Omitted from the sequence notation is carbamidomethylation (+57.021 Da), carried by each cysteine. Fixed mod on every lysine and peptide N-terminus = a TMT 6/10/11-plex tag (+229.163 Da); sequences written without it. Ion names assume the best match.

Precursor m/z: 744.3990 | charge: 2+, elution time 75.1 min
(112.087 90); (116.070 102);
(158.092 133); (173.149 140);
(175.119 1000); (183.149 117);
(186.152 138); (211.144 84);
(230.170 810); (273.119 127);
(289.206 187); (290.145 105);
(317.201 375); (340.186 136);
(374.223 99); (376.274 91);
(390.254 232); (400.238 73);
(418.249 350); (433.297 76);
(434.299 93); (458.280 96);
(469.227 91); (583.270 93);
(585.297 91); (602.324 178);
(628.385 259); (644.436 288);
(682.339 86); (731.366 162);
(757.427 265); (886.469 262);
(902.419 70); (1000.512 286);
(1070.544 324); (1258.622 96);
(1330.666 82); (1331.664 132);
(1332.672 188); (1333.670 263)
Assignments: 175.12 -> y1 +R | 290.15 -> y2 +D | 602.32 -> y5 +NVV | 731.37 -> y6 +E | 1070.54 -> y9 +PLE | 317.20 -> b1 +S | 418.25 -> b2 +T | 628.39 -> b4 +PL | 757.43 -> b5 +E | 886.47 -> b6 +E | 1000.51 -> b7 +N | 158.09 -> y1-NH3 | 273.12 -> y2-NH3 | 585.30 -> y5-NH3 | 400.24 -> b2-H2O | 289.21 -> a1 | 390.25 -> a2 | 183.15 -> internal PL-CO | 211.14 -> internal PL | 340.19 -> internal PLE | 469.23 -> internal PLEE | 583.27 -> internal PLEEN | 682.34 -> internal PLEENV | 112.09 -> immonium R-NH3 | 230.17 -> cleaved tag
Suggested sequence: STPLEENVVDR
ID confidence: secure, 99%
Alternative assignments: n/a
PTMs: only the fixed ones
Formula: C60[13C]4H107N16[15N]O23
Calculated monoisotopic mass: 1486.7830 Da
Precursor mass error: +0.3 ppm
Bonds covered: 8 of 10
Species: Homo sapiens
Precursor neutral mass: 1486.783 Da
Order not fixed by the main ion series: P3-L4

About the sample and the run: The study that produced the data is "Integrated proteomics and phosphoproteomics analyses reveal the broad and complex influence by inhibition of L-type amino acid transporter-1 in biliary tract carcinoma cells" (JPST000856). The sample derives from Homo sapiens. Conditions of this sample: strain: HuCCT1; material: biliary tract cancer cells; extract: whole proteome. The digestion used trypsin. Spectra from Q Exactive.